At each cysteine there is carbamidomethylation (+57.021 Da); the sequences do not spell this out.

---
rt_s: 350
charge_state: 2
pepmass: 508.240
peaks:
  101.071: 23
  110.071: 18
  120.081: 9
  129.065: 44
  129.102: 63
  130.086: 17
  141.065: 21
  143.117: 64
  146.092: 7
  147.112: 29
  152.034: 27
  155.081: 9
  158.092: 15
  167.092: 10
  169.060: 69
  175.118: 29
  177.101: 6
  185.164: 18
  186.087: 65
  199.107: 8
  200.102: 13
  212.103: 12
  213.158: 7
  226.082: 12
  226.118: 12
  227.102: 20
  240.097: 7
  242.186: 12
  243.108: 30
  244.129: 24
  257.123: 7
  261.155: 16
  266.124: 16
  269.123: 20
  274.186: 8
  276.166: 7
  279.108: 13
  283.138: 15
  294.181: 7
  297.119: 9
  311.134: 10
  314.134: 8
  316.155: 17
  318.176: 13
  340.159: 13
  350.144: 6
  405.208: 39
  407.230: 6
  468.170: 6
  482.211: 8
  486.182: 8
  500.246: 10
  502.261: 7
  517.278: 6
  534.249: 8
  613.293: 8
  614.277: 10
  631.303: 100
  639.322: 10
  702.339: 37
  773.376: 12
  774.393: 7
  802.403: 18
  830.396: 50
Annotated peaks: y6 = 631.303, b2-17 = 169.060, b2 = 186.087, y1-18 = 129.102, y9 = 830.396, internal GA = 129.065, y4 = 405.208, y7 = 702.339, b3 = 243.108, y1 = 147.112, y2-17 = 244.129, Q immonium = 101.071, internal PE = 227.102, y1-17 = 130.086, y6(2+) = 316.155, y2 = 261.155, a2 = 158.092, y3 = 318.176, internal GAA = 200.102, y8 = 773.376, b3-17 = 226.082, y6-17 = 614.277, b4-17 = 297.119, internal PES = 314.134, internal PE-28 = 199.107, y6-18 = 613.293, y5 = 534.249, internal QGA = 257.123
Peptide call: GQGAAPESGNK (very likely, 90%)
Mods: none
Formula: C40H66N14O17
Calculated monoisotopic mass: 1014.4730 Da
Intensity explained: 62%
Backbone bonds with an ion: 9 of 10

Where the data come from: The protease used was trypsin. The instrument was Q Exactive HF, and the fragmentation method was HCD.